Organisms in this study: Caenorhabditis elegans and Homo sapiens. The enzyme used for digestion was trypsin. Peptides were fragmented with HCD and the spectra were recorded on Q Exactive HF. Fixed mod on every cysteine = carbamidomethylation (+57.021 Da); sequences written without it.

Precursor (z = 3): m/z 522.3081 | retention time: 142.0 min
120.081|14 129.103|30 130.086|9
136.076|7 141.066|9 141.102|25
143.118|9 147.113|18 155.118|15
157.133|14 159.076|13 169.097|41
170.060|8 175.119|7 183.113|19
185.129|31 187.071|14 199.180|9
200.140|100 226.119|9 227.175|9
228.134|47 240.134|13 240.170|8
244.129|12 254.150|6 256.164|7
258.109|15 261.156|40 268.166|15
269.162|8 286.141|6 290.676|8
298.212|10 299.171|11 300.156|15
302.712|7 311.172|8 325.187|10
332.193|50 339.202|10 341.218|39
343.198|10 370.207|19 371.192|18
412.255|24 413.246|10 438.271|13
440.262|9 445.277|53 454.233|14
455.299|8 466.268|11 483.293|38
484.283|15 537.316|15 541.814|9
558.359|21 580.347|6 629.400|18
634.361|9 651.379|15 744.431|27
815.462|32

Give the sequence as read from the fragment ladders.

The neutral mass is 1563.902 Da for the 3+ precursor at m/z 522.3081.

y series (read from the C-terminus; start 19.018, water plus a proton):
y1 147.113: +128.095 = K
y2 261.156: +114.043 = N
y3 332.193: +71.037 = A
y4 445.277: +113.084 = L/I
y5 558.359: +113.082 = L/I
y6 629.400: +71.041 = A
y7 744.431: +115.031 = D
y8 815.462: +71.031 = A
Beyond the last y ion, up to the whole peptide (MH+): 749.45 = an unresolved gap

b ions, from the N-terminus, starting at a proton (1.007):
b2 228.134: +227.127 = a gap that fits A + R, or L/I + N, or Q + V (order open)
b3 341.218: +113.084 = L/I
b4 412.255: +71.037 = A
b5 483.293: +71.038 = A
b6 580.347: +97.054 = P
b7 651.379: +71.032 = A

Given the precursor mass, the b ion at 651.379 and the y ion at 815.462 break bonds that are 99.08 apart: V

The steps fix [227.127]LAAPAVADALLANK, where a mass stands for residues that they leave open. Mass does not tell L from I, so L stands for either.

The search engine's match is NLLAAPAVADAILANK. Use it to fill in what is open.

NL accounts for the 227.127 gap (calc. 227.127).
Total: 1563.898 Da calculated, 1563.902 Da from the precursor.

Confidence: 99%
Peak assignments:
129.103: y1-H2O+
130.086: y1-NH3+
141.102: int(AP-CO)
147.113: y1+
157.133: int(LA-CO)
159.076: int(AD-CO)
169.097: int(AP)
185.129: int(LA)
187.071: int(AD)
199.180: int(LL-CO)
200.140: a2+
227.175: int(LL)
228.134: b2+
240.134: int(AAP)
244.129: y2-NH3+
256.164: int(LAA)
258.109: int(ADA)
261.156: y2+
268.166: int(PAV)
286.141: int(VAD)
298.212: int(LLA)
299.171: int(LAN)
300.156: int(DAI)
311.172: int(AAPA)
332.193: y3+
339.202: int(APAV)
341.218: b3+
371.192: int(ADAI)
412.255: b4+
445.277: y4+
454.233: int(PAVAD)
455.299: a5+
466.268: b5-NH3+
483.293: b5+
484.283: y10-H2O++
541.814: y11++
558.359: y5+
580.347: b6+
629.400: y6+
634.361: b7-NH3+
651.379: b7+
744.431: y7+
815.462: y8+